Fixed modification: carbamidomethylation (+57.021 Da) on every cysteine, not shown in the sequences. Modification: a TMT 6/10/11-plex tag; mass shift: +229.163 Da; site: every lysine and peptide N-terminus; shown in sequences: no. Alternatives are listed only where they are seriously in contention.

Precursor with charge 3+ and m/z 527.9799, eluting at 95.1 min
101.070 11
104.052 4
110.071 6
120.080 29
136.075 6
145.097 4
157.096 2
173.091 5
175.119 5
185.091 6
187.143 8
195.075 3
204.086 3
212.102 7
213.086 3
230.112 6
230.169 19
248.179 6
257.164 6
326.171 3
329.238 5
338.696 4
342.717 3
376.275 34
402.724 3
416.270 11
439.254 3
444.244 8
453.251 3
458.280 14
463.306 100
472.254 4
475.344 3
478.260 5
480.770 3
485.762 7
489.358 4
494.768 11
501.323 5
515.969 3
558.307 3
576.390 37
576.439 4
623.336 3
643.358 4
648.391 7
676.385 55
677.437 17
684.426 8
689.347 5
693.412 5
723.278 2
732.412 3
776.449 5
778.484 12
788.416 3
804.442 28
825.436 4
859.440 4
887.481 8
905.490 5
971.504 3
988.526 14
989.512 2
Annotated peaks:
376.275 y1 +K
463.306 y2 +S
576.390 y3 +I
677.437 y4 +T
778.484 y5 +T
329.238 b1 +V
458.280 b2 +E
676.385 b4 +AF
804.442 b5 +Q
905.490 b6 +T
887.481 b6-18
988.526 b7-18
989.512 b7-17
501.323 a3
648.391 a4
776.449 a5
212.102 internal QT-18
230.112 internal QT
444.244 internal QTTI
101.070 immonium Q
120.080 immonium F
230.169 intact tag
Shortlist:
1. VEAFQTTISK (confident)
Mods: only the fixed ones; Molecular formula: C66[13C]8H122N14[15N]2O21; Monoisotopic mass: 1580.9180 Da; Error: -0.1 ppm; Explained intensity: 70%; Bond coverage: 8 of 9; Protein: Proteasome activator complex subunit 2 (PSME2, A0ABI7ZZT3); Location: 171-180; Species: Felis catus; Residues whose order the peaks leave open: A3-F4

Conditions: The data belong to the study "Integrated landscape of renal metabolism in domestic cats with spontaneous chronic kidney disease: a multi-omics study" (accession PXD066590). Source species: Felis catus. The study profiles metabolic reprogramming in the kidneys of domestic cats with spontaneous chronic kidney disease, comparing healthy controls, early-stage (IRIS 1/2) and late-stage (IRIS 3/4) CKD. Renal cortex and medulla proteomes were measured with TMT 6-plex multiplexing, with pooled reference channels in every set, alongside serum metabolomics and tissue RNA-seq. Recorded for this sample: material: kidney cortex. The digestion used trypsin. The instrument used was Orbitrap Fusion Lumos.